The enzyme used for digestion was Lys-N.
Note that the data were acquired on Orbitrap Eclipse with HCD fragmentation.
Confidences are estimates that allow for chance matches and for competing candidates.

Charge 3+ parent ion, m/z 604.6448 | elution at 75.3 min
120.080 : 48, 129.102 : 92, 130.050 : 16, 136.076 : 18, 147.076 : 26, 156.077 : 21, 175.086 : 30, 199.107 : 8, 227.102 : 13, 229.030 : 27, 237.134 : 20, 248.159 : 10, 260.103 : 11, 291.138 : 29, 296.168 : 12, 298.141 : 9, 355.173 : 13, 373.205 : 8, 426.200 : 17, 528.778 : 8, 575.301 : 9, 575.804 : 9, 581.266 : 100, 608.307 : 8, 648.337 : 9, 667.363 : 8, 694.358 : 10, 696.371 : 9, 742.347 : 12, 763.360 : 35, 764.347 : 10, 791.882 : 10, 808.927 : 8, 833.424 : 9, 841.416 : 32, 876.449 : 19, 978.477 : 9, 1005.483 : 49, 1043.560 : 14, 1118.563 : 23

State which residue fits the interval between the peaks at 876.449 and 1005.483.
Subtraction gives 129.034, which matches the residue mass of glutamate (E) (129.043).

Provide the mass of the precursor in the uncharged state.
The value is 1810.913 Da, the product of (m/z − 1.00728) and 3.

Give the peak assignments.
156.08 → y1+
355.17 → y3+
581.27 → y5+
291.14 → y5++
694.36 → y6+
648.34 → b6+
763.36 → b7+
876.45 → b8+
1005.48 → b9+
1118.56 → b10+
833.42 → y15-H2O++
199.11 → internal PE-CO
227.10 → internal PE
298.14 → internal PEA
426.20 → internal PEAQ
136.08 → imm. Y

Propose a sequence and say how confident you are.
KIYGADDIELLPEAQH (confidence 0.99)

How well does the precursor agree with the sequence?
Calculated m/z: 604.6440; error: +1.3 ppm.

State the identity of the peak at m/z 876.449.
m/z 876.449 is b8+: the first 8 residues (KIYGADDI), charge 1+.

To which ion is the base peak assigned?
m/z 581.266 is assigned as y5+, that is, the last 5 residues (PEAQH), charge 1+.